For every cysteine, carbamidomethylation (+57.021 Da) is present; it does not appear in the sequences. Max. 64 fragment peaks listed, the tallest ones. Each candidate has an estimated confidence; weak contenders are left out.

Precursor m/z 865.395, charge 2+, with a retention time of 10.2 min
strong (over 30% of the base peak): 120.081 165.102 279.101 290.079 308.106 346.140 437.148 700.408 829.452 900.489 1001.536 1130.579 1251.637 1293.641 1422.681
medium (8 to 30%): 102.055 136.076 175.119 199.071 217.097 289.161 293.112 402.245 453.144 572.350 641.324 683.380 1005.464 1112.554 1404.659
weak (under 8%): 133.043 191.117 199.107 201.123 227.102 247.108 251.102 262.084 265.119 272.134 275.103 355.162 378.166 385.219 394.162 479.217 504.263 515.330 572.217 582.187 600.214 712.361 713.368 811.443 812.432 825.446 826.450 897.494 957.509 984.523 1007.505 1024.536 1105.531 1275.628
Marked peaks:
m/z 175.12: y1+ +R
m/z 289.16: y2+ +N
m/z 402.25: y3+ +L
m/z 515.33: y4+ +L
m/z 572.35: y5+ +G
m/z 700.41: y6+ +Q
m/z 829.45: y7+ +E
m/z 900.49: y8+ +A
m/z 1001.54: y9+ +T
m/z 1130.58: y10+ +E
m/z 1293.64: y11+ +Y
m/z 1422.68: y12+ +E
m/z 308.11: b2+ +FC
m/z 437.15: b3+ +E
m/z 600.21: b4+ +Y
m/z 272.13: y2-NH3+
m/z 385.22: y3-NH3+
m/z 683.38: y6-NH3+
m/z 811.44: y7-H2O+
m/z 812.43: y7-NH3+
m/z 1275.63: y11-H2O+
m/z 572.22: a4+
m/z 262.08: internal-CE-CO
m/z 265.12: internal-EY-CO
m/z 275.10: internal-EY-H2O
m/z 290.08: internal-CE
m/z 293.11: internal-EY
m/z 394.16: internal-YET
m/z 453.14: internal-CEY
m/z 582.19: internal-CEYE
m/z 102.06: imm E
m/z 120.08: imm F
m/z 133.04: imm C(cam)
m/z 136.08: imm Y
Peptide candidates: {"FCEYETAEQGLLNR": "99%"}
Chemical formula: C74H112N20O26S
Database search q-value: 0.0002
Measured neutral mass: 1728.775 Da
Order not fixed by the main ion series: F1-C2

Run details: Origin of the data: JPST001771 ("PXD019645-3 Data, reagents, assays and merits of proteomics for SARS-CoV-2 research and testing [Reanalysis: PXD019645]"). The study provides deep proteomes of cell line models used in SARS-CoV-2 research (Calu-3, Caco-2, ACE2-transfected A549, Vero E6) and follows proteome changes upon SARS-CoV-2 infection of Vero E6 cells. It also builds spectral libraries for DIA and PRM assays of viral proteins. Sample details: material: cells. enzyme=trypsin. Instrument of acquisition: Orbitrap Fusion Lumos.